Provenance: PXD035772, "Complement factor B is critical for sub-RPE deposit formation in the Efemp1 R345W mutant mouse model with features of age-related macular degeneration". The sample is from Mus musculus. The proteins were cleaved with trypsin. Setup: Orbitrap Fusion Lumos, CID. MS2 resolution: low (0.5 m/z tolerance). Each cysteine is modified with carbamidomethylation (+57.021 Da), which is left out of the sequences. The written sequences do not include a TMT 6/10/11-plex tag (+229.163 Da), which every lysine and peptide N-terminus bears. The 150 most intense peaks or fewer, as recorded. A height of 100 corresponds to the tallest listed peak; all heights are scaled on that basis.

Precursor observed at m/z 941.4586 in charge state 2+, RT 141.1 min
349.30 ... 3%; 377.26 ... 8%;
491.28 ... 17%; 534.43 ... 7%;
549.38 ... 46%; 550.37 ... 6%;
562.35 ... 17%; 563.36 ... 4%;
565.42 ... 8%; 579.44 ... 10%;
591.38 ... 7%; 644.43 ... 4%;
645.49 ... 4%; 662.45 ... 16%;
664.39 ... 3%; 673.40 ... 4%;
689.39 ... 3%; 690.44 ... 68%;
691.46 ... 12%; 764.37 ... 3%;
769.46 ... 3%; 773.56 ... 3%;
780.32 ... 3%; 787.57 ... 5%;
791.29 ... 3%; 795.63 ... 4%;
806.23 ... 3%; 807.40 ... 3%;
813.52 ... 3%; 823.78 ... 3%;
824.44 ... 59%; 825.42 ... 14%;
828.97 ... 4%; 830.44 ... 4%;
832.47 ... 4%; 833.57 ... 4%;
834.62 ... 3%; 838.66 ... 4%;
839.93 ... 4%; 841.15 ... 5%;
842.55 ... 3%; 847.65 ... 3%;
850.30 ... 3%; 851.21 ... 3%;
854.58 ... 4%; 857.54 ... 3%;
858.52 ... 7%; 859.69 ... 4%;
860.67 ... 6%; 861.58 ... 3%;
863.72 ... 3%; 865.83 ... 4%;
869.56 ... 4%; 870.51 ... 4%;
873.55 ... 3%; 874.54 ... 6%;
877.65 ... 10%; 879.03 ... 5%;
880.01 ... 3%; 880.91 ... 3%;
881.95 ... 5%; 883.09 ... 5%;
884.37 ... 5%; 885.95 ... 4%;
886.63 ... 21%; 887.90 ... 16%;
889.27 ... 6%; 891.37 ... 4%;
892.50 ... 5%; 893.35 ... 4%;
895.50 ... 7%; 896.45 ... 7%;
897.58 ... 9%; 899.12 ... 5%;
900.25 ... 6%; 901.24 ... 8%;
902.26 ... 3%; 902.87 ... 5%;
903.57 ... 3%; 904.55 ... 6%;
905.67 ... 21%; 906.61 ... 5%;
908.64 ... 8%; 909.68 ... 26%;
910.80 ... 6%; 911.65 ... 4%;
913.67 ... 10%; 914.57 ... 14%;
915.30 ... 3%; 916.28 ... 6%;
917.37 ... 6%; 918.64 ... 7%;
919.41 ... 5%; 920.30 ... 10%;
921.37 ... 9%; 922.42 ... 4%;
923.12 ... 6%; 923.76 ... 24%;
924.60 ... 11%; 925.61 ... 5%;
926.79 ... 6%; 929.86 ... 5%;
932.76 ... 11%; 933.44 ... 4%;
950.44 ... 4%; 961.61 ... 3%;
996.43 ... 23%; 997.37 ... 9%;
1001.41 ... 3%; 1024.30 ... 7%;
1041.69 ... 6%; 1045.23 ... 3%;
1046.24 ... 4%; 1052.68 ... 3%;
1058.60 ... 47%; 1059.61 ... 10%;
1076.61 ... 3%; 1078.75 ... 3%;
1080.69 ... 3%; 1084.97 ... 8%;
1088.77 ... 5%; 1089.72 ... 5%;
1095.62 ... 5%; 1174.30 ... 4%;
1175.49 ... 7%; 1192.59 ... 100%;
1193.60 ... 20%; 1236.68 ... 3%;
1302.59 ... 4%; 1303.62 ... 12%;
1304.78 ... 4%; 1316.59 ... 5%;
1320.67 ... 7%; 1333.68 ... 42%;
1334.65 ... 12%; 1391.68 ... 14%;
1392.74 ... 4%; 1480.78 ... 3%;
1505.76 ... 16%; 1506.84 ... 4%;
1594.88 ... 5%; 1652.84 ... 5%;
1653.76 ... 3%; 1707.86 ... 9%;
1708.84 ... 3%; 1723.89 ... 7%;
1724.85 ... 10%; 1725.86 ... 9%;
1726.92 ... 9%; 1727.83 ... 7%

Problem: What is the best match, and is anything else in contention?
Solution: FNAQPVGDCDFNIR, probability 0.99

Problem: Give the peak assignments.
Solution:
- a(1), 349.30
- b(1), 377.26
- b(2), 491.28
- a(3), 534.43
- y(4), 549.38
- y(4) M+1, 550.37
- b(3), 562.35
- b(3) M+1, 563.36
- a(4), 662.45
- y(5), 664.39
- b(4)-NH3, 673.40
- b(4), 690.44
- b(4) M+1, 691.46
- b(5)-H2O, 769.46
- b(5), 787.57
- y(6), 824.44
- y(6) M+1, 825.42
- a(6), 858.52
- b(6)-NH3, 869.56
- b(6), 886.63
- parent-H2O(2+), 932.76
- y(8), 996.43
- y(8) M+1, 997.37
- b(8), 1058.60
- b(8) M+1, 1059.61
- y(9), 1095.62
- y(10), 1192.59
- y(10) M+1, 1193.60
- y(11)-NH3, 1303.62
- y(11)-NH3 M+1, 1304.78
- b(10)-NH3, 1316.59
- y(11), 1320.67
- b(10), 1333.68
- b(10) M+1, 1334.65
- y(12), 1391.68
- y(12) M+1, 1392.74
- b(11), 1480.78
- y(13), 1505.76
- y(13) M+1, 1506.84
- b(12), 1594.88
- b(13), 1707.86
- b(13) M+1, 1708.84

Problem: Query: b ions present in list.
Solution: b1, b2, b3, b4, b5, b6, b8, b10, b11, b12 and b13.